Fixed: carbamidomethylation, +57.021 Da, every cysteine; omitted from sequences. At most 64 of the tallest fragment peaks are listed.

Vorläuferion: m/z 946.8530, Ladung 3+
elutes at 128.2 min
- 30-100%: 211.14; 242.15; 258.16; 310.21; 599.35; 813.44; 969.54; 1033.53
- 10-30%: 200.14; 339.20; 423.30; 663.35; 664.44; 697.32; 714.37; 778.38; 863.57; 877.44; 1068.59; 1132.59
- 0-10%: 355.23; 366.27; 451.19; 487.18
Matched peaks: y3 +EM(ox)R (451.19), y5 +LV (663.35), y6 +D (778.38), y7 +V (877.44), y9 +GV (1033.53), y10 +V (1132.59), b2 +AK (200.14), b8 (863.57), y2-CH4SO (258.16), y5-CH4SO (599.35), y6-CH4SO (714.37), y7-CH4SO (813.44), y9-CH4SO (969.54), internal IGA (242.15), internal PLV (310.21), internal QLP (339.20), internal IQL (355.23), internal PLVI (423.30), internal PLVIQL (664.44)
Candidate: AKPLVIQLPIGAENDFVGVVDLVEM(ox)R - good
Elemental formula: C128H212N32O38S | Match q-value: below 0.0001 | Precursor neutral mass: 2837.537 Da | Residues the ladder does not order: A1-K2, P3-L8, P9-F16, G18-V19, L22-V23, E24-R26

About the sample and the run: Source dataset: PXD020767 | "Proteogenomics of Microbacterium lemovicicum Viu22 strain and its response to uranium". The sample was prepared from Microbacterium sp. LEw-1055. Sample conditions: strain: Viu22. The enzyme used for digestion was trypsin. The instrument in this experiment was Q Exactive HF.